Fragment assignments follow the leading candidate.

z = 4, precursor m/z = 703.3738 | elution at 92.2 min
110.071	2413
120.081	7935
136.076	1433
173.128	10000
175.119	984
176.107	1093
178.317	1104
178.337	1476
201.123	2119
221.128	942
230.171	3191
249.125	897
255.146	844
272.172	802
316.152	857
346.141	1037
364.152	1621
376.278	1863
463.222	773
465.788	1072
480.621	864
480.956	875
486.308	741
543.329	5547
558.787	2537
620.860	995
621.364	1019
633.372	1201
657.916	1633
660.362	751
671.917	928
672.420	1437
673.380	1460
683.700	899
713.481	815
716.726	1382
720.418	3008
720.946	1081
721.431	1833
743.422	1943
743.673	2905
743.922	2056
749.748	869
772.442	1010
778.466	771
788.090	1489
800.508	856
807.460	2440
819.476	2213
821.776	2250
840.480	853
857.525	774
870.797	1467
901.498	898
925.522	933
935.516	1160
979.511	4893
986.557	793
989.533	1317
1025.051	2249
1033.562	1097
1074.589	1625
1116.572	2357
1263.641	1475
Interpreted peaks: 110.071 immonium H | 120.081 immonium F | 173.128 a2 | 175.119 y1 | 201.123 b2 | 221.128 internal FT-CO | 230.171 cleaved tag | 249.125 internal FT | 255.146 y2-NH3 | 272.172 y2 | 316.152 internal TDV | 346.141 internal FTD-H2O | 364.152 internal FTD | 463.222 internal FTDV | 486.308 y4 | 558.787 y9^2 | 633.372 y5 | 673.380 internal AEK[+229.1629]D | 683.700 y15^3 | 716.726 y16^3 | 720.418 y6 | 749.748 y17^3 | 788.090 y18^3 | 819.476 y7 | 821.776 y19^3 | 870.797 y20^3 | 979.511 y8 | 989.533 y14^2 | 1025.051 y15^2 | 1074.589 y16^2 | 1116.572 y9 | 1263.641 y10
Best candidate: SLFTDVVAEK[+229.1629]DLFHC[+57.0215]VSFTLPR, 99%
Elemental formula: C126[13C]4H201N30[15N]O36S
Intensity explained: 60%
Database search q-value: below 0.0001
Protein match: Alpha-2-macroglobulin (A2M, Q7SIH1)
Protein positions: 72-93
Precursor neutral mass: 2809.466 Da
Order not fixed by the main ion series: S1-L2, E9-L12, T19-L20

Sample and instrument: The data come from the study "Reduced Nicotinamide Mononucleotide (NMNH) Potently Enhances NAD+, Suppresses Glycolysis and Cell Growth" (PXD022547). The sample under study is from Homo sapiens. Enzyme: trypsin. Mass spectrometer: Orbitrap Fusion Lumos. Fragmentation method: HCD.